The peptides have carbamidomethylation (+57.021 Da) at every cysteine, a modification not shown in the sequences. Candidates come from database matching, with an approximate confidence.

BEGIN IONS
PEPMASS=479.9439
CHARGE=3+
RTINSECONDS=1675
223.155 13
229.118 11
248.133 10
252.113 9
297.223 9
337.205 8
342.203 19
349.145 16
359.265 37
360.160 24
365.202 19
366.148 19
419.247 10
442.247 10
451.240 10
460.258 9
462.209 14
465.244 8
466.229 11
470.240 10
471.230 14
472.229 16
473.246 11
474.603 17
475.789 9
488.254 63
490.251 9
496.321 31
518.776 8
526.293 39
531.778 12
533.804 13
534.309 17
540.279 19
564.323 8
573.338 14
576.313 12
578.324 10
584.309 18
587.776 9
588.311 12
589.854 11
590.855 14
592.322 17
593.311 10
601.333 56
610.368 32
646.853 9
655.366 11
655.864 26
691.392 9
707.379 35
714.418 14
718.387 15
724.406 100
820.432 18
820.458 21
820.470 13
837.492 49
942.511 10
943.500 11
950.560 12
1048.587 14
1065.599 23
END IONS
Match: KMIDILNNHIVK
Confidence: confident
Other contenders: none found
Molecular formula: C64H112N18O17S | Theoretical neutral mass: 1436.8174 Da | Share of listed intensity explained: 62% | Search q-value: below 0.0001 | Measured neutral mass: 1436.810 Da | Residues whose order the peaks leave open: I10-K12
Ions assigned:
229.118,int ID
342.203,int IDI
359.265,y3
360.160,int MID
366.148,int NNH
419.247,y7^2
460.258,a4
470.240,b4-H2O
471.230,b4-NH3
475.789,y8^2
488.254,b4
496.321,y4
531.778,b9-NH3^2
540.279,b9^2
573.338,a5
584.309,b5-NH3
588.311,b10-NH3^2
589.854,y10^2
601.333,b5
610.368,y5
646.853,y11-NH3^2
655.366,y11^2
707.379,y6-NH3
714.418,b6
724.406,y6
820.470,y7-NH3
837.492,y7
942.511,b8
950.560,y8
1048.587,y9-NH3
1065.599,y9

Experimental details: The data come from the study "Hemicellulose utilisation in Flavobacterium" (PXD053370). The sample is from Flavobacterium sp. F52. Sample conditions: strain: DSM2064 (UW101); material: whole cells; medium: minimal A medium with xyloglucan. Digestion: trypsin. For these measurements the instrument was Orbitrap Fusion.